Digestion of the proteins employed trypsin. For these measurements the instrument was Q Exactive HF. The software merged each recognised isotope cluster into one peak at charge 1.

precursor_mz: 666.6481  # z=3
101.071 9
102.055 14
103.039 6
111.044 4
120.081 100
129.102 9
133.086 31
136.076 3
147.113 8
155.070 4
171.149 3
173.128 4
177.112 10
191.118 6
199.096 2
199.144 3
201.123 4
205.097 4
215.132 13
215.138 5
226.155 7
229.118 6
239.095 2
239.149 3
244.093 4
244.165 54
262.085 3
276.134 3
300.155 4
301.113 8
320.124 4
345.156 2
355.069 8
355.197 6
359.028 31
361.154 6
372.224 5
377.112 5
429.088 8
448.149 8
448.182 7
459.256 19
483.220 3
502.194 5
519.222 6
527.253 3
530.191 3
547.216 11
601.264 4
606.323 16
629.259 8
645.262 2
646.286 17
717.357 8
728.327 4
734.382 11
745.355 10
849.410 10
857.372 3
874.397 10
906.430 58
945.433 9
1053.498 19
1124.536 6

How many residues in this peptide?
It has 18 residues.

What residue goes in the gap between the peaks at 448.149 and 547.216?
The difference is 99.067, which corresponds to valine (V), residue mass 99.068.

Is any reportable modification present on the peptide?
Yes. Modification list: oxidation on M4.

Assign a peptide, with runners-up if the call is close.
  ADNM(+15.99)VVVEAFGDQFSQPK (prob. 0.99)

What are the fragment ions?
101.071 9 [imm(Q)]
102.055 14 [imm(E)]
103.039 6 [none]
111.044 4 [none]
120.081 100 [imm(F)]
129.102 9 [y1-H2O]
133.086 31 [none]
136.076 3 [none]
147.113 8 [y1]
155.070 4 [none]
171.149 3 [int. VV-CO]
173.128 4 [none]
177.112 10 [none]
191.118 6 [none]
199.096 2 [none]
199.144 3 [int. VV]
201.123 4 [int. VE-CO]
205.097 4 [int. FG]
215.132 13 [none]
215.138 5 [none]
226.155 7 [y2-H2O]
229.118 6 [int. VE]
239.095 2 [none]
239.149 3 [none]
244.093 4 [int. DQ]
244.165 54 [y2]
262.085 3 [int. NM(+15.99)]
276.134 3 [int. QF]
300.155 4 [int. VEA]
301.113 8 [b3]
320.124 4 [int. FGD]
345.156 2 [none]
355.069 8 [none]
355.197 6 [y3-NH3]
359.028 31 [none]
361.154 6 [int. NM(+15.99)V]
372.224 5 [y3]
377.112 5 [int. DNM(+15.99)]
429.088 8 [none]
448.149 8 [b4]
448.182 7 [int. FGDQ]
459.256 19 [y4]
483.220 3 [b5-CH4SO]
502.194 5 [none]
519.222 6 [a5]
527.253 3 [y9²⁺]
530.191 3 [b5-NH3]
547.216 11 [b5]
601.264 4 [none]
606.323 16 [y5]
629.259 8 [b6-NH3]
645.262 2 [none]
646.286 17 [b6]
717.357 8 [y6-NH3]
728.327 4 [b7-NH3]
734.382 11 [y6]
745.355 10 [b7]
849.410 10 [y7]
857.372 3 [b8-NH3]
874.397 10 [b8]
906.430 58 [y8]
945.433 9 [b9]
1053.498 19 [y9]
1124.536 6 [y10]

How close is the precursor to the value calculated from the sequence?
Calculation gives m/z 666.6473, hence an error of +1.2 ppm.